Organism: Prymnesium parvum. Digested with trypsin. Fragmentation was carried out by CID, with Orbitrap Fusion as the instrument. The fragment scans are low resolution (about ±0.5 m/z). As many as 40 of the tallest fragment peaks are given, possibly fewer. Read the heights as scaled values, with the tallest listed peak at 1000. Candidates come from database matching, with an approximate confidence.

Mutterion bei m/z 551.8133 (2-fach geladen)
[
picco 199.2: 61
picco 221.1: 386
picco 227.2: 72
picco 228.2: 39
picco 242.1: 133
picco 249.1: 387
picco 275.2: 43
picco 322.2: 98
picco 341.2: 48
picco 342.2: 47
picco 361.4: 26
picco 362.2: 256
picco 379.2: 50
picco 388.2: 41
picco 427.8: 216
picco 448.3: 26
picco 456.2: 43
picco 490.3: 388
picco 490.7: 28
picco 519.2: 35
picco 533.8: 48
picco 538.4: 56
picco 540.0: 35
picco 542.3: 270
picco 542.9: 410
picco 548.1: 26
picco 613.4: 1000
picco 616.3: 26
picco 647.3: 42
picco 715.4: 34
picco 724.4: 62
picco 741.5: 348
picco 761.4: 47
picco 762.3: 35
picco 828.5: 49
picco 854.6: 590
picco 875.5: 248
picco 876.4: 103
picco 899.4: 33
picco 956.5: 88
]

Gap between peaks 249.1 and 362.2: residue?
The spacing of 113.1 matches leucine or isoleucine (L/I), whose residue mass is 113.1.

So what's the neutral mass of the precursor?
It comes to 1101.612 Da, via (m/z − 1.00728) × 2.

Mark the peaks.
y(2) +QK = 275.2 | y(3) +L = 388.2 | y(5) +PQ = 613.4 | y(6) +Q = 741.5 | y(7) +L = 854.6 | y(7)^2 = 427.8 | b(2) +TF = 249.1 | b(3) +L = 362.2 | b(4) +Q = 490.3 | b(6) +PQ = 715.4 | b(7) +L = 828.5 | b(8) +Q = 956.5 | y(6)-NH3 = 724.4 | a(2) = 221.1 | parent-H2O^2 = 542.9

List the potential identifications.
TFLQPQLQK
How sure: secure, 99%
Runners-up: n/a

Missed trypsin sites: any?
No missed cleavages.